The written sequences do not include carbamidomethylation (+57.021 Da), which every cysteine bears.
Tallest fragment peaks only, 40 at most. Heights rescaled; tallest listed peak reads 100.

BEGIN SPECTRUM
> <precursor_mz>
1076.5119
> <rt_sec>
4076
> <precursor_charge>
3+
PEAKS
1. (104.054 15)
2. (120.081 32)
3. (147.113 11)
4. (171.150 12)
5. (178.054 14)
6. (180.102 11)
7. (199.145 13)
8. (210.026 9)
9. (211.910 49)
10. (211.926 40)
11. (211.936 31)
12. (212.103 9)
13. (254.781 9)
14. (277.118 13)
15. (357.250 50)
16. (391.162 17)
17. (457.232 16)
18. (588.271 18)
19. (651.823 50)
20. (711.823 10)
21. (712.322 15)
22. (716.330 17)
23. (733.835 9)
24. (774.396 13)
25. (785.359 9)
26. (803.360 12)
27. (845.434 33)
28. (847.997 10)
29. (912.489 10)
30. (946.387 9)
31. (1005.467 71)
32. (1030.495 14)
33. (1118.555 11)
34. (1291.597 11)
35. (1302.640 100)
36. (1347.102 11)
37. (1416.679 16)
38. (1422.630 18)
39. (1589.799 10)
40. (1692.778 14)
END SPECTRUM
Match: VVEEMQSGGIFNMIFENPSLCASNSEPLK
Reliability: 99%
Molecular formula: C139H219N35O47S3
Explained intensity: 71%
Backbone bonds with an ion: 17 of 28
Protein: Regulator of G-protein signaling 12 (RGS12, O14924)
Position in protein: 137-165
Organism: Homo sapiens
Residues the ladder does not order: G8-I10, F11-N12, F15-E16, P18-S19, S23-E26, P27-L28
Assigned peaks: immonium M = 104.054 | immonium F = 120.081 | y1+ = 147.113 | a2+ = 171.150 | b2+ = 199.145 | NP internal = 212.103 | FE internal = 277.118 | y3+ = 357.250 | FEN internal = 391.162 | b4+ = 457.232 | b5+ = 588.271 | y12++ = 651.823 | b6+ = 716.330 | y7+ = 774.396 | b7-H2O+ = 785.359 | b7+ = 803.360 | y8+ = 845.434 | y9+ = 1005.467 | b10+ = 1030.495 | y10+ = 1118.555 | b12+ = 1291.597 | y12+ = 1302.640 | y13+ = 1416.679 | b13+ = 1422.630 | y15+ = 1692.778

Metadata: Sample species: Homo sapiens. The sample: strain: U2OS; material: cells; method: Q Exactive HF; fraction: F5. Proteins were subjected to digestion with trypsin. Acquired with HCD fragmentation.